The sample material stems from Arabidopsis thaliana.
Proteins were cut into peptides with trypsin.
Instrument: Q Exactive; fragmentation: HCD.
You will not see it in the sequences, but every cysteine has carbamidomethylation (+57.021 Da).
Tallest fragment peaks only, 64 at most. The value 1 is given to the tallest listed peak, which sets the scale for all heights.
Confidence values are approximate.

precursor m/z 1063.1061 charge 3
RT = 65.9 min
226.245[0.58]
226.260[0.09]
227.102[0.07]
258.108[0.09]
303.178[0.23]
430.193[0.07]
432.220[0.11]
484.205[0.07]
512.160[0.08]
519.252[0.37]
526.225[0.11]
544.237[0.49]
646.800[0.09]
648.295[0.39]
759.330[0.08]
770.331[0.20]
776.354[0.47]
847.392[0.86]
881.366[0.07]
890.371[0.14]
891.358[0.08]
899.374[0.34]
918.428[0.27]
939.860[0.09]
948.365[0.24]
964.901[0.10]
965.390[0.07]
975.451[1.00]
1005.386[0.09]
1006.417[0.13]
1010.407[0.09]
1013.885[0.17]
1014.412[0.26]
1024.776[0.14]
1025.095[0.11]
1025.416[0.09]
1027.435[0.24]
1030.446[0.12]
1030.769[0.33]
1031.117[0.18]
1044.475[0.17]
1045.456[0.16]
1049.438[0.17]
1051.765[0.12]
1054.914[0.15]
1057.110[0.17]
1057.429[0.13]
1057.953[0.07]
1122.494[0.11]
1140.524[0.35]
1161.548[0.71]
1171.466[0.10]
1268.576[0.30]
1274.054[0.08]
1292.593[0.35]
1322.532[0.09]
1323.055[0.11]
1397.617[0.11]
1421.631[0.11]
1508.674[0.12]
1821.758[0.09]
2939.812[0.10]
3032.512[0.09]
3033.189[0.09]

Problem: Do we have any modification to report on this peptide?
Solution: Yes, it carries phosphorylation on S13.

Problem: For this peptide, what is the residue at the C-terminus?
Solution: Arginine, written R.

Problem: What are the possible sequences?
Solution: DGEKNPEEQLQES(ph)DSEMVSGAAQESEQR
Estimated confidence: 85%
Lower-ranked matches: DGEKNPEEQLQESDS(ph)EMVSGAAQESEQR (prob. 15%)
These differ only in where the modification sits.

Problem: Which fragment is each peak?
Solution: 227.10 PE internal, 258.11 EQ internal, 303.18 y2, 430.19 b4, 432.22 y3, 484.21 PEEQ internal, 519.25 y4, 526.23 b5-H2O, 544.24 b5, 646.80 y12++, 648.30 y5, 759.33 y6-NH3, 770.33 b7, 776.35 y6, 847.39 y7, 881.37 b8-H2O, 899.37 b8, 918.43 y8, 948.37 b16++, 964.90 b17-H3PO4++, 975.45 y9, 1010.41 b9-NH3, 1013.89 b17++, 1027.44 b9, 1030.45 precursor-H3PO4+++, 1044.48 y10-H2O, 1045.46 y10-NH3, 1054.91 b18-NH3++, 1057.11 precursor-H2O+++, 1057.43 precursor-NH3+++, 1057.95 b19-H3PO4++, 1140.52 b10, 1161.55 y11, 1268.58 b11, 1292.59 y12, 1322.53 y23++, 1397.62 b12, 1421.63 y13, 1508.67 y14, 1821.76 y17-H3PO4

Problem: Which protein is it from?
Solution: Uncharacterized protein (C24_LOCUS18143, A0A5S9XST1), residues 282 to 309 (not unique: other genes encoding it, 2).

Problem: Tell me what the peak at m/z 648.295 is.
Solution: The m/z 648.295 peak is y5, meaning the last 5 residues (ESEQR), charge 1+.

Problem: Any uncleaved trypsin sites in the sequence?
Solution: 1, located after K4.

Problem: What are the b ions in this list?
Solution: b4, b5, b7, b8, b9, b10, b11, b12, b16 and b17.